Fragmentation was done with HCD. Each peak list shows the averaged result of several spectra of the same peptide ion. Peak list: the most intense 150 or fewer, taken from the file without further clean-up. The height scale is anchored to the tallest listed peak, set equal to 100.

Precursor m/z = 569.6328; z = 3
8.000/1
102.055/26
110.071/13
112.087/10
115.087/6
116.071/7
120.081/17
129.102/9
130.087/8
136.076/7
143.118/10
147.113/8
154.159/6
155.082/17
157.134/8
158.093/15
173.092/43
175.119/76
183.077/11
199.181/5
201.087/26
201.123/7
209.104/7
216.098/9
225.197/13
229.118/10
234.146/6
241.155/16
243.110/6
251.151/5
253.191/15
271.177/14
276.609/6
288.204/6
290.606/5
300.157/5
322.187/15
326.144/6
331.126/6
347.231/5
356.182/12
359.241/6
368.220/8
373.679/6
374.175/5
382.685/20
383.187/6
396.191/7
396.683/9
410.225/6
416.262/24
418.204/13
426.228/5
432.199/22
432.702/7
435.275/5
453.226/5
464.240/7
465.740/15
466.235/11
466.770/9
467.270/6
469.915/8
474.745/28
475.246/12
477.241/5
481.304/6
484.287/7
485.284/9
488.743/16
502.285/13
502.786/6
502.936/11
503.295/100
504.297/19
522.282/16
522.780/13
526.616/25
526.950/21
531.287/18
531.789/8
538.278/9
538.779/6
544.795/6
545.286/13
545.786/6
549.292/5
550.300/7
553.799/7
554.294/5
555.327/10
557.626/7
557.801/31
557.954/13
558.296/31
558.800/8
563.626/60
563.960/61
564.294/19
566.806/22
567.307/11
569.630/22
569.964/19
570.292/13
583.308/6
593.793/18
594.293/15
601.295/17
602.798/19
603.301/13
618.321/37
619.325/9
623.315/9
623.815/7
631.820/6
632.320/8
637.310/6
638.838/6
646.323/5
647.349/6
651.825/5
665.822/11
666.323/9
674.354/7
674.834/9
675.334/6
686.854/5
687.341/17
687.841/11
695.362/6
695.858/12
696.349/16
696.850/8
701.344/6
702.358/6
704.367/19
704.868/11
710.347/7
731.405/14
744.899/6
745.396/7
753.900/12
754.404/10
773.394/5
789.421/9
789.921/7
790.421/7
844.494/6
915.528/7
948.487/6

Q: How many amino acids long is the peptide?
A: 16 residues long.

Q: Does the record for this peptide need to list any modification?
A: Yes, the following: a potassium ion in place of a proton on E1.

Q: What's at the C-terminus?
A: Arginine, i.e. R.

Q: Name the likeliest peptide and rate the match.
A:
1. EAVNQVIALLDSGALR + a potassium ion in place of a proton (+37.956 Da) (site open), probability 99%

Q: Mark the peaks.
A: y(1) +R = 175.119 | y(2) +L = 288.204 | y(3) +A = 359.241 | y(4) +G = 416.262 | y(5) +S = 503.295 | y(6) +D = 618.321 | y(7) +L = 731.405 | y(8) +L = 844.494 | y(9) +A = 915.528 | y(1)-NH3 = 158.093 | y(2)-NH3 = 271.177 | y(5)-H2O = 485.284 | y(6)-NH3 = 601.295 | prec-H2O 3+ = 563.626 | prec 3+ = 569.630 | int. SGA = 216.098 | int. DSGA = 331.126 | imm. R-NH3 = 112.087 | y(5) iso1 = 504.297 | prec-H2O 3+ iso1 = 563.960 | prec-H2O 3+ iso2 = 564.294 | prec 3+ iso1 = 569.964 | prec 3+ iso2 = 570.292 | y(6) iso1 = 619.325